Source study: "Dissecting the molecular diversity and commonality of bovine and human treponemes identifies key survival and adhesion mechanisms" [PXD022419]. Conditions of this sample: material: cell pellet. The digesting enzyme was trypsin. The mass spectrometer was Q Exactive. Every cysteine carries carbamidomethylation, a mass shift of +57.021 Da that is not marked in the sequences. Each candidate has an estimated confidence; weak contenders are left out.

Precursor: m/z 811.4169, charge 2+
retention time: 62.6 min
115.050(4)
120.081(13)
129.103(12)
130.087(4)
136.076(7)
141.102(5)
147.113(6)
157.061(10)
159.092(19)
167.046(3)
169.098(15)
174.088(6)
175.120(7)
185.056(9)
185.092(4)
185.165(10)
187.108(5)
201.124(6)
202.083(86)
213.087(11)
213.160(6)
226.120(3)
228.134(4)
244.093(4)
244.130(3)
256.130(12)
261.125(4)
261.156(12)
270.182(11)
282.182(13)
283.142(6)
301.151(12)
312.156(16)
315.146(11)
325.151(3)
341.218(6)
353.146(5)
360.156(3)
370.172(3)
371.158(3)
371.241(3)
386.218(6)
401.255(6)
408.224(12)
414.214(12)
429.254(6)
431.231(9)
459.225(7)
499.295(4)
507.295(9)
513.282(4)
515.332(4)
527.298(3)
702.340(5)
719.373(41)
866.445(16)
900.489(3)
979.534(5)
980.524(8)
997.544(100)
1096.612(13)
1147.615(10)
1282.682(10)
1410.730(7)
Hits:
1. SNVSSPALFPDVFNK, secure
Precursor error: +2.8 ppm | Intensity explained: 48% | Bond coverage: 10 of 14 | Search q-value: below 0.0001 | Protein match: BIG2 domain-containing protein (HMPREF9195_00010, A0AA87TFW0) | Precursor neutral mass: 1620.819 Da
Labelled peaks: {"y1": 147.113, "y2": 261.156, "y3": 408.224, "y4": 507.295, "y6": 719.373, "y7": 866.445, "y8": 979.534, "y10": 1147.615, "b2": 202.083, "b3": 301.151, "y1-H2O": 129.103, "y1-NH3": 130.087, "y2-NH3": 244.130, "y6-NH3": 702.340, "b2-NH3": 185.056, "b3-H2O": 283.142, "b4-H2O": 370.172, "b4-NH3": 371.158, "a2": 174.088, "int SPA": 256.130, "int PAL": 282.182, "int PDV": 312.156, "int FPD": 360.156, "int PALF": 429.254, "int FPDV": 459.225, "imm F": 120.081}
Looks chimeric with: IVGAWVPGQAENLLR [z=2] - y1 175.120, b2 213.160, b3 270.182, b4 341.218, y4 515.332, b5 527.298, y8 900.489, y9 997.544, y10 1096.612